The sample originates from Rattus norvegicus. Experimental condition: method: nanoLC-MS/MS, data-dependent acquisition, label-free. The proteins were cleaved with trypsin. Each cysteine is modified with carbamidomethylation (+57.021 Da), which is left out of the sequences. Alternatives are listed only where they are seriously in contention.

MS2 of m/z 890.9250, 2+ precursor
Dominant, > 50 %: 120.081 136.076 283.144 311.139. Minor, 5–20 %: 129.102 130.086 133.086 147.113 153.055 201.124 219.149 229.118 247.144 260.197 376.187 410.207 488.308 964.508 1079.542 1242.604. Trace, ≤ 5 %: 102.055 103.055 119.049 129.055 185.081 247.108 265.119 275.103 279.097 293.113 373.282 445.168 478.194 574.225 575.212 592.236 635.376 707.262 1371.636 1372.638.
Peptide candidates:
#1 YFVEYDGGNTFN[Deamidated]ILK 99%
Chemical formula: C84H117N17O26
Order not fixed by the main ion series: Y1-F2, G7-T10
Fragment matches: a2 = 283.144, Y immonium = 136.076, b2 = 311.139, F immonium = 120.081, internal VE = 229.118, internal VE-CO = 201.124, internal FV-CO = 219.149, y1 = 147.113, y2 = 260.197, y9 = 964.508, y1-NH3 = 130.086, y4 = 488.308, internal FVE = 376.187, internal FV = 247.144, y1-H2O = 129.102, b3 = 410.207, y10 = 1079.542, y11 = 1242.604, internal EY-CO = 265.119, y3 = 373.282, internal EY = 293.113, internal EY-H2O = 275.103, y12 M+1 = 1372.638, internal NTFN[Deamidated] = 478.194, internal YD = 279.097, E immonium = 102.055, y5 = 635.376, y12 = 1371.636